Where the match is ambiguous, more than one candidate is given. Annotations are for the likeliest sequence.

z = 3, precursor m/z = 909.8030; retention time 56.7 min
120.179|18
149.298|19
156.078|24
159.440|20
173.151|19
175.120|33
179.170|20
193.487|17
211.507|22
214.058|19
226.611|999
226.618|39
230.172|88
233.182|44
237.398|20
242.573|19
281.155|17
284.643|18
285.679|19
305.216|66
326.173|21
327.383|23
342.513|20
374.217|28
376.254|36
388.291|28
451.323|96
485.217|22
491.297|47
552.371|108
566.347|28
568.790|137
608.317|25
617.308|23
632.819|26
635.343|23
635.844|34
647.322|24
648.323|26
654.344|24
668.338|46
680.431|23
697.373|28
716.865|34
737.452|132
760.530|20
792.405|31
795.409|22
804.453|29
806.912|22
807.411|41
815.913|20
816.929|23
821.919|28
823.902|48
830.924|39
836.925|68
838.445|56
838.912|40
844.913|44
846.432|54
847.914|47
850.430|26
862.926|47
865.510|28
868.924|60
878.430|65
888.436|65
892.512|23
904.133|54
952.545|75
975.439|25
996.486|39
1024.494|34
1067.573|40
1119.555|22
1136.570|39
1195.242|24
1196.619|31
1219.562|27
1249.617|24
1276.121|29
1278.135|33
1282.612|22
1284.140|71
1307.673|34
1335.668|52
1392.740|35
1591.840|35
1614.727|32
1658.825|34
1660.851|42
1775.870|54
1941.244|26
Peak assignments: 305.216 -> intact tag, 326.173 -> int(PVE), 451.323 -> y1, 491.297 -> b1, 552.371 -> y2, 568.790 -> b7^2, 632.819 -> b9^2, 668.338 -> b10^2, 680.431 -> y3, 716.865 -> b11^2, 737.452 -> y4, 821.919 -> b13-H2O^2, 830.924 -> b13^2, 865.510 -> y5, 888.436 -> b14^2, 904.133 -> precursor-NH3^3, 952.545 -> y6, 1024.494 -> b17^2, 1067.573 -> y7, 1119.555 -> b7-NH3, 1136.570 -> b7, 1196.619 -> y8, 1307.673 -> a10, 1335.668 -> b10, 1392.740 -> y10, 1591.840 -> y13, 1660.851 -> b13, 1775.870 -> b14
Possible sequences:
1) [TMTpro]-WASSREDAGAPVEDSQGQTK[TMTpro], 0.99
Mods: a TMTpro tag on the N-terminus and a TMTpro tag on K20
Theoretical neutral mass: 2726.3757 Da
Share of listed intensity explained: 32%
Backbone bonds with an ion: 13 of 19
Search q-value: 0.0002
Organism: Mus musculus
Neutral mass: 2726.387 Da
Order not shown by the fragments: A2-D7, A8-G9

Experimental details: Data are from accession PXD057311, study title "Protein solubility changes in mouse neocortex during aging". Sample from Mus musculus. The sample: run type: fraction series; material: neocortex; fraction: basic pH fraction 64. The digesting enzyme was trypsin. Acquisition: HCD on Orbitrap Exploris 480.